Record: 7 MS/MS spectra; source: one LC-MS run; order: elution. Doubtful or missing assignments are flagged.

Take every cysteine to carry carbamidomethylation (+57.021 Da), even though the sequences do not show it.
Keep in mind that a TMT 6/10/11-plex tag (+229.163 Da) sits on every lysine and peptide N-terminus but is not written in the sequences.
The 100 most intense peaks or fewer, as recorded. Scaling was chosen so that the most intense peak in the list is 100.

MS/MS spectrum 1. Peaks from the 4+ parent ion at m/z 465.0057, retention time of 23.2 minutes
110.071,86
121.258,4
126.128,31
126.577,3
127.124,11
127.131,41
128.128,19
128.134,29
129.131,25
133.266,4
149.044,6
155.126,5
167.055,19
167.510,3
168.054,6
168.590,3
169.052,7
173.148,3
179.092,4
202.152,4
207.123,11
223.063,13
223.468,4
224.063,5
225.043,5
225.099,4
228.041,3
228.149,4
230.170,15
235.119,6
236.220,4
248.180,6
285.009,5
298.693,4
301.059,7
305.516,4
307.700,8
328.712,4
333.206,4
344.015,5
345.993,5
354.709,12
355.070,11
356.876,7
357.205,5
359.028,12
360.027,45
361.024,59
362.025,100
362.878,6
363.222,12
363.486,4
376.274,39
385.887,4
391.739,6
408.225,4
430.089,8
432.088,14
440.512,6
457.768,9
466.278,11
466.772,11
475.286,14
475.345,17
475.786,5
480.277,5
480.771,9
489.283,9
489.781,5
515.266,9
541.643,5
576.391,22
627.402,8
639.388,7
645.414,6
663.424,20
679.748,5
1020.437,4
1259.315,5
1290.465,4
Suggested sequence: RNRS[Phospho]PHHSTVK
Confidence in the match: near certain, 98%
PTMs: phosphorylation on S4
Cleavages seen: 5 of 10
Neutral mass: 1855.994 Da
Labelled peaks:
110.071  imm. H
126.128  tag reporter
127.124  tag reporter
127.131  tag reporter
128.128  tag reporter
128.134  tag reporter
129.131  tag reporter
230.170  whole tag
328.712  b3++
363.222  b4-H3PO4++
376.274  y1
391.739  y5-H2O++
440.512  parent-H3PO4++++
475.345  y2
480.277  b6-H3PO4++
576.391  y3
639.388  b3-NH3
645.414  y4-H2O
663.424  y4

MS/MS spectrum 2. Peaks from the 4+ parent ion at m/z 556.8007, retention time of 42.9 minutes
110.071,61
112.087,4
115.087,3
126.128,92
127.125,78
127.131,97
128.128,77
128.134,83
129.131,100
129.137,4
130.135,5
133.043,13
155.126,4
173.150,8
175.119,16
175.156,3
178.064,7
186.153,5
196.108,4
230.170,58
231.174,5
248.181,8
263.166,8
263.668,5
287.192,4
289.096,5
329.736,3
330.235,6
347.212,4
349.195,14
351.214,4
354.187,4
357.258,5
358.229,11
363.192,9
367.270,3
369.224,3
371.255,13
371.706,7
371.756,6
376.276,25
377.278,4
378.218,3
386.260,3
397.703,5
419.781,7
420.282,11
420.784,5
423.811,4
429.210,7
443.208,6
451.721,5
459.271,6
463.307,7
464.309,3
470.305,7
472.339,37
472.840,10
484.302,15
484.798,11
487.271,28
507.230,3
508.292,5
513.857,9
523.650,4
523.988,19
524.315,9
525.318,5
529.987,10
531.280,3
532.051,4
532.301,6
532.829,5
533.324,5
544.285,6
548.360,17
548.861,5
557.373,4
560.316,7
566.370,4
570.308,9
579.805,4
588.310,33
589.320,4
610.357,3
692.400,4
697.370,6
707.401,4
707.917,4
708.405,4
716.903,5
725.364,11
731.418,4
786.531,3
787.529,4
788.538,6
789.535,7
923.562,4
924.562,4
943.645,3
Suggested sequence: QETHCQST[Phospho]PLKK
Confidence in the match: very likely, 95%
PTMs: phosphorylation on T8
Cleavages seen: 8 of 11
Neutral mass: 2223.174 Da
Labelled peaks:
110.071  imm. H
126.128  tag reporter
127.125  tag reporter
127.131  tag reporter
128.128  tag reporter
128.134  tag reporter
129.131  tag reporter
129.137  tag reporter
130.135  tag reporter
133.043  imm. C(cam)
230.170  whole tag
231.174  whole tag 13C
330.235  a1
354.187  b4-H2O++
358.229  b1
363.192  b4++
367.270  y2++
376.276  y1
377.278  y1 13C
423.811  y3++
443.208  b5++
472.339  y4++
472.840  y4++ 13C
487.271  b2
513.857  y5-H3PO4++
532.301  parent-H3PO4++++
570.308  b3-H2O

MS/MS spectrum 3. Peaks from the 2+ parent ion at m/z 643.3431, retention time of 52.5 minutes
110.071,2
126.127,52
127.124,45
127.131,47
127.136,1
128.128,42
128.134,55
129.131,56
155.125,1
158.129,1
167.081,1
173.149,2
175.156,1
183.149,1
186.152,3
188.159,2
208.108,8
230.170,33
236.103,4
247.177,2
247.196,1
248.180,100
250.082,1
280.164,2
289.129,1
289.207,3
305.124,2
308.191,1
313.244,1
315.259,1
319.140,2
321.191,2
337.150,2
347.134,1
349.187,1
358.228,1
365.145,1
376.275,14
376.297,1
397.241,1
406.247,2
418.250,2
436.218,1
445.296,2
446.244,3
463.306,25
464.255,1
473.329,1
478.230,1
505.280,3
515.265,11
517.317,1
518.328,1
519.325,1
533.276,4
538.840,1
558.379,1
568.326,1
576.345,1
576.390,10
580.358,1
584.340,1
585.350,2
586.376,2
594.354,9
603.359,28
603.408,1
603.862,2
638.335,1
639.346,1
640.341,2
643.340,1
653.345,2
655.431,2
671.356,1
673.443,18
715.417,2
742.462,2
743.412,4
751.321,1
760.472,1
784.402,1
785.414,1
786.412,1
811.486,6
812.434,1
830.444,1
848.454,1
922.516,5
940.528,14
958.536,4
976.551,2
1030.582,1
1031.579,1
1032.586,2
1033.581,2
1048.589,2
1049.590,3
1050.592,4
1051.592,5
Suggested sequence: ESS[Phospho]PLSK
Confidence in the match: long shot, 35%
Other candidates: ESSLPS[Phospho]K (long shot, 20%); ESS[Phospho]LPSK (long shot, 15%)
Neutral mass: 1284.672 Da
Labelled peaks for the leading candidate:
126.127  tag reporter
127.124  tag reporter
127.131  tag reporter
127.136  tag reporter
128.128  tag reporter
128.134  tag reporter
129.131  tag reporter
230.170  whole tag
376.275  y1
418.250  a2
445.296  y2-H2O
446.244  b2
463.306  y2
515.265  b3-H3PO4
558.379  y3-H2O
576.390  y3
594.354  parent-H3PO4++
643.340  parent++
655.431  y4-H2O
673.443  y4
742.462  y5-H3PO4
812.434  b6-H3PO4

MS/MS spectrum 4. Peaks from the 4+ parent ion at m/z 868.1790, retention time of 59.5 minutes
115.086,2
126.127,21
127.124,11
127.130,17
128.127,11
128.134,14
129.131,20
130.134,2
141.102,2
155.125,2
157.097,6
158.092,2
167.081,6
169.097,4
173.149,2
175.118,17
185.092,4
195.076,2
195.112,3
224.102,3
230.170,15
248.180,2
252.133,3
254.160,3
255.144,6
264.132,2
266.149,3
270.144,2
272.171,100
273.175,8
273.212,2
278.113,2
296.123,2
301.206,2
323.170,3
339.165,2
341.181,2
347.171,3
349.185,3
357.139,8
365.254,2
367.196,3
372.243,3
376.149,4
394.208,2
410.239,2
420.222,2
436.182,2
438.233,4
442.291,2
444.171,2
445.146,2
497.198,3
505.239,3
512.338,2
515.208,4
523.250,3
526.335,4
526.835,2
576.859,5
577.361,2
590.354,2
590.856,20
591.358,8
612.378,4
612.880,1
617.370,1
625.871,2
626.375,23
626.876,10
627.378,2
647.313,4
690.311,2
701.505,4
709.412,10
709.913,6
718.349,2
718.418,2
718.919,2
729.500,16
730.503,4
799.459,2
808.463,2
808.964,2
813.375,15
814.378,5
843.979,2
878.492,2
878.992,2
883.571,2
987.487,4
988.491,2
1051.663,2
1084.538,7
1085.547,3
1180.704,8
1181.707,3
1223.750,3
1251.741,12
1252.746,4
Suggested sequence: AAKPGPAEAPS[Phospho]PTASPSGDASPPATAPYDPR
Confidence in the match: very likely, 90%
PTMs: phosphorylation on S11
Cleavages seen: 13 of 30
Neutral mass: 3468.687 Da
Labelled peaks:
126.127  tag reporter
127.124  tag reporter
127.130  tag reporter
128.127  tag reporter
128.134  tag reporter
129.131  tag reporter
130.134  tag reporter
141.102  PA-CO internal
157.097  SP-CO internal
158.092  y1-NH3
167.081  SP-H2O internal
169.097  PA internal
175.118  y1
185.092  SP internal
195.112  PP internal
230.170  whole tag
252.133  PGP internal
254.160  y2-H2O
255.144  y2-NH3
266.149  PPA internal
270.144  PTA internal
272.171  y2
273.175  y2 13C
273.212  a1
301.206  b1
323.170  PGPA internal
341.181  PATA internal
357.139  PSGD internal
365.254  b3++
367.196  PPAT internal
372.243  b2
376.149  PYD internal
438.233  PPATA internal
442.291  b5++
512.338  KPG internal
515.208  PSGDAS internal
523.250  PGPAEA internal
526.335  b7++
526.835  b7++ 13C
590.856  b8++
591.358  b8++ 13C
617.370  b9-H2O++
626.375  b9++
626.876  b9++ 13C
627.378  b9++ 13C2
647.313  y5
701.505  a3
709.412  b11-H3PO4++
709.913  b11-H3PO4++ 13C
718.349  y6
729.500  b3
730.503  b3 13C
808.463  b13-H3PO4++
808.964  b13-H3PO4++ 13C
843.979  b14-H3PO4++
883.571  b5
987.487  y9
988.491  y9 13C
1051.663  b7
1084.538  y10
1085.547  y10 13C
1180.704  b8
1181.707  b8 13C
1223.750  a9
1251.741  b9
1252.746  b9 13C

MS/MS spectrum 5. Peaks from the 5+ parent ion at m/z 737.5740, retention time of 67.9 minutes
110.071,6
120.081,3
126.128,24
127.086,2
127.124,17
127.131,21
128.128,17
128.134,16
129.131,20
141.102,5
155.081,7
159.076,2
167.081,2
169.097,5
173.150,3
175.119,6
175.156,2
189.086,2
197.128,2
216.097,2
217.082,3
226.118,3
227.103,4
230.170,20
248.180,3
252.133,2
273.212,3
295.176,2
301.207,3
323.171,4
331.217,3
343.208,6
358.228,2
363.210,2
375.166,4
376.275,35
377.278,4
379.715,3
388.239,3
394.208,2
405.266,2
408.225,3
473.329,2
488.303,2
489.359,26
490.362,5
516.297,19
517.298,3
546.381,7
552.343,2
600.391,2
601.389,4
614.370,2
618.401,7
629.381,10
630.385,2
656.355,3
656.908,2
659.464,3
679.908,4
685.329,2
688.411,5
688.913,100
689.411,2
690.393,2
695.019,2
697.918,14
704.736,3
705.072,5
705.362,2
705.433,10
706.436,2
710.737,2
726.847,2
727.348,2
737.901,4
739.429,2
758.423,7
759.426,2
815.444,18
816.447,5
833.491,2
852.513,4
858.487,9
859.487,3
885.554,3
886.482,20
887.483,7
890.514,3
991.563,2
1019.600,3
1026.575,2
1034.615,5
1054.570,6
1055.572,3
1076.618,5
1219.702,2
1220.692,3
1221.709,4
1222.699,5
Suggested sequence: TGQLEGAPAPGPAAS[Phospho]PQTLDHSGATATGGASELK
Confidence in the match: toss-up, 55%
Other candidates: TGQLEGAPAPGPAASPQTLDHS[Phospho]GATATGGASELK (long shot, 15%); TGQLEGAPAPGPAASPQTLDHSGAT[Phospho]ATGGASELK (long shot, 10%); TGQLEGAPAPGPAASPQT[Phospho]LDHSGATATGGASELK (long shot, 10%)
Localization is not certain.
Neutral mass: 3682.834 Da
Labelled peaks for the leading candidate:
110.071  imm. H
126.128  tag reporter
127.124  tag reporter
127.131  tag reporter
128.128  tag reporter
128.134  tag reporter
129.131  tag reporter
216.097  SGA internal
226.118  GAP internal
230.170  whole tag
252.133  PGP internal
323.171  PAPG internal
331.217  b1
376.275  y1
377.278  y1 13C
388.239  b2
394.208  PGPAA internal
488.303  a3
489.359  y2
490.362  y2 13C
516.297  b3
517.298  b3 13C
600.391  y3-H2O
601.389  a4
618.401  y3
629.381  b4
630.385  b4 13C
688.411  y4-NH3
689.411  y4-NH3 13C
705.433  y4
706.436  y4 13C
758.423  b5
759.426  b5 13C
815.444  b6
816.447  b6 13C
833.491  y6
858.487  a7
859.487  a7 13C
886.482  b7
887.483  b7 13C
890.514  y7
991.563  y8
1026.575  a9
1054.570  b9
1055.572  b9 13C

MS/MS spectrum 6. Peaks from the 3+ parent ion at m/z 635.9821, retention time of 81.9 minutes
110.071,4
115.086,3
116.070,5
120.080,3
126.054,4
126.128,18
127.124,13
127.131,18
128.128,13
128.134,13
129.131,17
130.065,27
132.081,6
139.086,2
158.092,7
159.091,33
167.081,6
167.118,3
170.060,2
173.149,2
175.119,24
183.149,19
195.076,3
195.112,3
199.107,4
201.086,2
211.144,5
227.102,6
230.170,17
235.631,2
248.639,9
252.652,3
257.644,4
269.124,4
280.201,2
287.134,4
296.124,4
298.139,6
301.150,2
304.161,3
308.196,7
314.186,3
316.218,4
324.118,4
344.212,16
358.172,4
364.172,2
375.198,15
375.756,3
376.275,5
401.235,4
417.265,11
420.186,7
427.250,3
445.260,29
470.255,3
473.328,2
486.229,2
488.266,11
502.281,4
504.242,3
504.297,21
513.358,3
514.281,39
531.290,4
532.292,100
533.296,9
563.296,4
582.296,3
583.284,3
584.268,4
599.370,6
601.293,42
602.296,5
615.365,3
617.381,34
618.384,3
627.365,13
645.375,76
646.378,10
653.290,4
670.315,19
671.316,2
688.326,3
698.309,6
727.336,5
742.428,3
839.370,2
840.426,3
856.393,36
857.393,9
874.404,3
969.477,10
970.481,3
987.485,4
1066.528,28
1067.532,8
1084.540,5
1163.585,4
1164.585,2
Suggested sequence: NTSLPPLWS[Phospho]PEAER
Confidence in the match: near certain, 99%
PTMs: phosphorylation on S9
Cleavages seen: 10 of 13
Neutral mass: 1904.924 Da
Labelled peaks:
126.128  tag reporter
127.124  tag reporter
127.131  tag reporter
128.128  tag reporter
128.134  tag reporter
129.131  tag reporter
158.092  y1-NH3
159.091  imm. W
167.118  PP-CO internal
175.119  y1
183.149  LP-CO internal
195.112  PP internal
199.107  PE-CO internal
201.086  EA internal
211.144  LP internal
227.102  PE internal
230.170  whole tag
287.134  y2-NH3
298.139  PEA internal
301.150  y5++
304.161  y2
308.196  LPP internal
316.218  a1
344.212  b1
358.172  y3-NH3
375.198  y3
417.265  a2
427.250  b2-H2O
445.260  b2
486.229  y4-H2O
504.242  y4
504.297  a3
514.281  b3-H2O
532.292  b3
533.296  b3 13C
582.296  y10-H3PO4++
583.284  y5-H2O
584.268  y5-NH3
601.293  y5
602.296  y5 13C
617.381  a4
618.384  a4 13C
627.365  b4-H2O
645.375  b4
646.378  b4 13C
670.315  y6-H3PO4
671.316  y6-H3PO4 13C
742.428  b5
856.393  y7-H3PO4
857.393  y7-H3PO4 13C
969.477  y8-H3PO4
970.481  y8-H3PO4 13C
1066.528  y9-H3PO4
1067.532  y9-H3PO4 13C
1163.585  y10-H3PO4
1164.585  y10-H3PO4 13C

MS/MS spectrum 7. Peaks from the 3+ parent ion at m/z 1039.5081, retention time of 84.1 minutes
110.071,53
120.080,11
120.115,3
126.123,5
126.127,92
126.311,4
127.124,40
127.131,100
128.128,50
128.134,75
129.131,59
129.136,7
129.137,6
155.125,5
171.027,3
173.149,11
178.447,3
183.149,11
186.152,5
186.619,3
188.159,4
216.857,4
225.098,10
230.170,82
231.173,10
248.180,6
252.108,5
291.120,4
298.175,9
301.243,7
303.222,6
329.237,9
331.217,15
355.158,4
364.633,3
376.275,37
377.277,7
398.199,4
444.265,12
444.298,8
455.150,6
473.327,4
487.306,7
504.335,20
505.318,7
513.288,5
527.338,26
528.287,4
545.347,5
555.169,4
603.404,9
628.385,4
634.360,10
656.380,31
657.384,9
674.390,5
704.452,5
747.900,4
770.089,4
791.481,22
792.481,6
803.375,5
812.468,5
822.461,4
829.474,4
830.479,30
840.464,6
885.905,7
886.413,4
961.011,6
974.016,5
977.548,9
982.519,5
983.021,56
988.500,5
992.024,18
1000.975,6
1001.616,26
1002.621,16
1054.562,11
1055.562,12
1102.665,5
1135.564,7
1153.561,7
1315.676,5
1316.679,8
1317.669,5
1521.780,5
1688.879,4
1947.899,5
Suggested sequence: TLTEPS[Phospho]VDFNHSDDFTPISTVQK
Confidence in the match: very likely, 95%
PTMs: phosphorylation on S6
Cleavages seen: 11 of 22
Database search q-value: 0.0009
Neutral mass: 3115.502 Da
Labelled peaks:
110.071  imm. H
120.080  imm. F
126.123  tag reporter
126.127  tag reporter
127.124  tag reporter
127.131  tag reporter
128.128  tag reporter
128.134  tag reporter
129.131  tag reporter
129.136  tag reporter
129.137  tag reporter
225.098  HS internal
230.170  whole tag
231.173  whole tag 13C
252.108  NH internal
298.175  PIS internal
303.222  a1
331.217  b1
376.275  y1
377.277  y1 13C
444.298  b2
455.150  HSDD internal
487.306  y2-NH3
504.335  y2
527.338  b3-H2O
545.347  b3
603.404  y3
656.380  b4-H2O
657.384  b4-H2O 13C
674.390  b4
704.452  y4
791.481  y5
792.481  y5 13C
840.464  b6-H3PO4
1001.616  y7
1002.621  y7 13C
1054.562  b8-H3PO4
1055.562  b8-H3PO4 13C
1102.665  y8
1315.676  b10-H3PO4
1316.679  b10-H3PO4 13C

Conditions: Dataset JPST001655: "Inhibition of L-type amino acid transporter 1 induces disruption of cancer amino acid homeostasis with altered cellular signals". Sample: Homo sapiens. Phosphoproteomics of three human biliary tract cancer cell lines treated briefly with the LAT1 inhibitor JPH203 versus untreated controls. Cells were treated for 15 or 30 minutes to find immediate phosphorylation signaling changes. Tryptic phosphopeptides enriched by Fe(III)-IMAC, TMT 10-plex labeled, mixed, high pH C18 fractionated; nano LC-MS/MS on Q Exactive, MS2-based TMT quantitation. Conditions of this sample: material: biliary tract cancer cells; strain: KKU-100; time: 15 min; extract: Fe(III)-IMAC phosphopeptide enrichment. Protein digestion was performed with trypsin. MS used: Q Exactive.